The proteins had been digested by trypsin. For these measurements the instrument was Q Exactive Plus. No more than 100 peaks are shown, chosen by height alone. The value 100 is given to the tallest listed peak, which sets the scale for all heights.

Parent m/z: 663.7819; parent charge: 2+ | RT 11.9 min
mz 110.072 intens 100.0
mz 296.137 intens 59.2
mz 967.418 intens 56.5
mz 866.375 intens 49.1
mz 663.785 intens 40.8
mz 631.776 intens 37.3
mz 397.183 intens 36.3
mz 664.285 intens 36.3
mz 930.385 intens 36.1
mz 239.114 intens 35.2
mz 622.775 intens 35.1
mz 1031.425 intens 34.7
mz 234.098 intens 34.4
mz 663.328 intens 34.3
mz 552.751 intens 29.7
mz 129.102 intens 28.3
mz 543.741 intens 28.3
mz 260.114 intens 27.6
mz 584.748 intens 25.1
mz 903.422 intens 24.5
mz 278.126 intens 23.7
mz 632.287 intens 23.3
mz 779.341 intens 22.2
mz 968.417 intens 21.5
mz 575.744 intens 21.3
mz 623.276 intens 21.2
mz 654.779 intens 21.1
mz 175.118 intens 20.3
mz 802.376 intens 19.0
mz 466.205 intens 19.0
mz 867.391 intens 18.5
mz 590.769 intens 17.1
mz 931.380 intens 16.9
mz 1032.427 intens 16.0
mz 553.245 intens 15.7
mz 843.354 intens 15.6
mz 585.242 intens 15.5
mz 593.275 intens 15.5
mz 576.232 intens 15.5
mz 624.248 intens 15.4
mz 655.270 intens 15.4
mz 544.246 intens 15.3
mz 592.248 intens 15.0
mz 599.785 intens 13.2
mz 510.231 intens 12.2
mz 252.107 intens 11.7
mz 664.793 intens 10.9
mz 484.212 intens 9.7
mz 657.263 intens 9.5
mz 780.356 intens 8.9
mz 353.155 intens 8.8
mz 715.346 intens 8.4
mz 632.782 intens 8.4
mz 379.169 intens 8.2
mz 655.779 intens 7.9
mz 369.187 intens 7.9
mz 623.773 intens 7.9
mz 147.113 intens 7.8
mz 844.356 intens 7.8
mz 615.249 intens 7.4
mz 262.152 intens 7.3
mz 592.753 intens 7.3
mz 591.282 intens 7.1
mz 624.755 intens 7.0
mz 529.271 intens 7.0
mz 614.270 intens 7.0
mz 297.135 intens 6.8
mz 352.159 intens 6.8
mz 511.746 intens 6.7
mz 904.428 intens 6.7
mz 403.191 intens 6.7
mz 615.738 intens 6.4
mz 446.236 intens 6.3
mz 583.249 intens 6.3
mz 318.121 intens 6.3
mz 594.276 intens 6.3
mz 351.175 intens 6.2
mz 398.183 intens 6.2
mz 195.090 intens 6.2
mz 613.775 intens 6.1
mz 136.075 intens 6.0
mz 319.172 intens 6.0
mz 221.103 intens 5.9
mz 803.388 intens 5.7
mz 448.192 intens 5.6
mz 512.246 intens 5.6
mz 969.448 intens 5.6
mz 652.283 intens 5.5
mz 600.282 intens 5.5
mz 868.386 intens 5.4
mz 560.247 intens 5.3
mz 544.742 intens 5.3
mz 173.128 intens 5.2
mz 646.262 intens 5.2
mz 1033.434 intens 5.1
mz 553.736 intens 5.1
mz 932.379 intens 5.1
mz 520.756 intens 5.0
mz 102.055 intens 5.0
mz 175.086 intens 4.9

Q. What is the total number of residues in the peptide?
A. Peptide length = 11 residues.

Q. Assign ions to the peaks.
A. 110.072 H immonium, 175.118 y1, 262.152 y2, 278.126 b3-H2O, 296.137 b3, 369.187 a4, 379.169 b4-H2O, 397.183 b4, 398.183 b4 isotope, 446.236 y4-CH4SO, 466.205 b5-H2O, 484.212 b5, 510.231 y4, 575.744 y9-H2O(2+), 576.232 y9-NH3(2+), 584.748 y9(2+), 631.776 prec-CH4SO(2+), 652.283 b6-H2O, 654.779 prec-H2O(2+), 655.270 prec-NH3(2+), 657.263 y5, 843.354 y6, 844.356 y6 isotope, 866.375 y7-CH4SO, 930.385 y7, 931.380 y7 isotope, 932.379 y7 2nd isotope, 1031.425 y8, 1032.427 y8 isotope, 1033.434 y8 2nd isotope

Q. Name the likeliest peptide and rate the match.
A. GTHTSWM(ox)TM(ox)SR
Assignment confidence: secure, 99%
Alternatives: -